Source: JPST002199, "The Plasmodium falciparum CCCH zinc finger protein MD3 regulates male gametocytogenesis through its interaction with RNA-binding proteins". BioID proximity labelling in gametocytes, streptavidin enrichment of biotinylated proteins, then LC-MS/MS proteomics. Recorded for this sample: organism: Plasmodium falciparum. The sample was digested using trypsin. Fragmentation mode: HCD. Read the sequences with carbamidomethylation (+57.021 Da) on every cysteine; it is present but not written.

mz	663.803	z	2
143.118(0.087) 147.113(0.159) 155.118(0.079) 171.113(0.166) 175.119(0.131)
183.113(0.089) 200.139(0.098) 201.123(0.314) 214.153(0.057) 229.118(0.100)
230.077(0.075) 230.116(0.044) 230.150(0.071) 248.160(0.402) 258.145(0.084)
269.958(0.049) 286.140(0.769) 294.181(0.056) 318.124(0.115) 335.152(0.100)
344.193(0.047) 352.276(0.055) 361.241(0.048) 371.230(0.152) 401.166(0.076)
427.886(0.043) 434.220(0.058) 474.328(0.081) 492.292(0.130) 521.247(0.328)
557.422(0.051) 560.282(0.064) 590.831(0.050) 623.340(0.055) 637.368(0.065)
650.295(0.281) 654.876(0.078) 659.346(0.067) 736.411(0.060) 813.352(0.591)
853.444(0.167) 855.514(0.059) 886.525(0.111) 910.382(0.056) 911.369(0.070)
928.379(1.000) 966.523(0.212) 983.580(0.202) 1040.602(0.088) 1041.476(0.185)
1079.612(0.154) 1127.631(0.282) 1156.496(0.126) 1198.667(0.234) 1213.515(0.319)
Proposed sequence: LGDIDYESVCR 0.99
Chemical formula: C55H87N15O21S
Monoisotopic mass: 1325.5922 Da
Bonds covered: 10 of 10
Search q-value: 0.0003
Observed mass: 1325.591 Da
Residues the ladder does not order: none
Marked peaks:
143.118(0.087) [a2] 147.113(0.159) [?] 155.118(0.079) [?] 171.113(0.166) [b2] 175.119(0.131) [y1]
183.113(0.089) [?] 200.139(0.098) [?] 201.123(0.314) [DI-CO internal] 214.153(0.057) [?] 229.118(0.100) [DI internal]
230.077(0.075) [?] 230.116(0.044) [?] 230.150(0.071) [?] 248.160(0.402) [?] 258.145(0.084) [a3]
269.958(0.049) [?] 286.140(0.769) [b3] 294.181(0.056) [?] 318.124(0.115) [y2-NH3] 335.152(0.100) [y2]
344.193(0.047) [?] 352.276(0.055) [?] 361.241(0.048) [?] 371.230(0.152) [?] 401.166(0.076) [GDID internal]
427.886(0.043) [?] 434.220(0.058) [y3] 474.328(0.081) [?] 492.292(0.130) [?] 521.247(0.328) [y4]
557.422(0.051) [?] 560.282(0.064) [?] 590.831(0.050) [?] 623.340(0.055) [?] 637.368(0.065) [?]
650.295(0.281) [y5] 654.876(0.078) [?] 659.346(0.067) [?] 736.411(0.060) [?] 813.352(0.591) [y6]
853.444(0.167) [?] 855.514(0.059) [?] 886.525(0.111) [?] 910.382(0.056) [y7-H2O] 911.369(0.070) [y7-NH3]
928.379(1.000) [y7] 966.523(0.212) [?] 983.580(0.202) [?] 1040.602(0.088) [?] 1041.476(0.185) [y8]
1079.612(0.154) [?] 1127.631(0.282) [?] 1156.496(0.126) [y9] 1198.667(0.234) [?] 1213.515(0.319) [y10]